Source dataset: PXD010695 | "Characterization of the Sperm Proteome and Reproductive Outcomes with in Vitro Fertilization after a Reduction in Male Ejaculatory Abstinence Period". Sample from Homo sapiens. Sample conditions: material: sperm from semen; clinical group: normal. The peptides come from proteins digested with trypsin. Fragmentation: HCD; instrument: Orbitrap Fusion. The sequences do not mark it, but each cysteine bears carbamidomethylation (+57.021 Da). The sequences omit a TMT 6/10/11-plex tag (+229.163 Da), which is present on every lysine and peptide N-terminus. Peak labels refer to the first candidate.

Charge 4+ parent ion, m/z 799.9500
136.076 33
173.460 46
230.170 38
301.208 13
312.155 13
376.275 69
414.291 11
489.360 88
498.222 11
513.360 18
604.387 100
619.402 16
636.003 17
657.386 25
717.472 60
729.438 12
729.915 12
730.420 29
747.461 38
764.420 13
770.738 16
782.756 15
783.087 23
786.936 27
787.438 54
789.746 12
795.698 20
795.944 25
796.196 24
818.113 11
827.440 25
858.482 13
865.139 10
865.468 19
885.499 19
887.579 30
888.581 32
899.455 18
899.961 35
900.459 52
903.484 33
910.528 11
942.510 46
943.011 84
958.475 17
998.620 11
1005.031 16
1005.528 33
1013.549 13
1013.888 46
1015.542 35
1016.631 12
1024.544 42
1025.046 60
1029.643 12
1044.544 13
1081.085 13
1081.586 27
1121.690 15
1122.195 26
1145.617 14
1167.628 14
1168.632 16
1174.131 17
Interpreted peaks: no assignments
Call: none found
Precursor neutral mass: 3195.771 Da